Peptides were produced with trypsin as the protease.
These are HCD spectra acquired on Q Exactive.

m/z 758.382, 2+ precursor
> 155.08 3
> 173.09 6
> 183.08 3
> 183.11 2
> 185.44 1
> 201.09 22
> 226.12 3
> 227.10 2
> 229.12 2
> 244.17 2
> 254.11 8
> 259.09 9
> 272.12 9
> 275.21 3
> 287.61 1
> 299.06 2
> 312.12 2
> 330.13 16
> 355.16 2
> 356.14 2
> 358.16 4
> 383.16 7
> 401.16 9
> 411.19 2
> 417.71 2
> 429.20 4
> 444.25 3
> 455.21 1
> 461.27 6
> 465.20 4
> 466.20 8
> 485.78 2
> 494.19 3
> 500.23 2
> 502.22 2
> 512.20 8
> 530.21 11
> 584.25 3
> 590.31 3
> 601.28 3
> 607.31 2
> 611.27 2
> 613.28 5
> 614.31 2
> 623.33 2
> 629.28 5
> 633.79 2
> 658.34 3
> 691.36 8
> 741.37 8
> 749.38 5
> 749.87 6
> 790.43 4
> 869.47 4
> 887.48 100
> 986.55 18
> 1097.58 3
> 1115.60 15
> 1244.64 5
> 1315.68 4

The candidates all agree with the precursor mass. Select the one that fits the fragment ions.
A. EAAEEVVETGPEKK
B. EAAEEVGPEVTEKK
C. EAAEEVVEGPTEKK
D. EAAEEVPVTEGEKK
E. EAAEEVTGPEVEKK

EAAEEVPVTEGEKK, choice D. Matches (b and y ions) = 13 for A, 13 for B, 13 for C, 17 for D and 13 for E.

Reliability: secure
Fragment matches: 173.09 = a2, 183.08 = b2-H2O, 201.09 = b2, 229.12 = int. EV, 254.11 = b3-H2O, 259.09 = int. EE, 272.12 = b3, 275.21 = y2, 312.12 = int. AEE-H2O, 330.13 = int. AEE, 358.16 = int. EEV, 383.16 = b4-H2O, 401.16 = b4, 429.20 = int. AEEV, 444.25 = y8++, 455.21 = int. EEVP, 461.27 = y4, 512.20 = b5-H2O, 530.21 = b5, 590.31 = y5, 601.28 = a6, 611.27 = b6-H2O, 613.28 = int. PVTEGE, 614.31 = y11-NH3++, 629.28 = b6, 658.34 = y12++, 691.36 = y6, 749.38 = precursor-H2O++, 749.87 = precursor-NH3++, 790.43 = y7, 869.47 = y8-H2O, 887.48 = y8, 986.55 = y9, 1097.58 = y10-H2O, 1115.60 = y10, 1244.64 = y11, 1315.68 = y12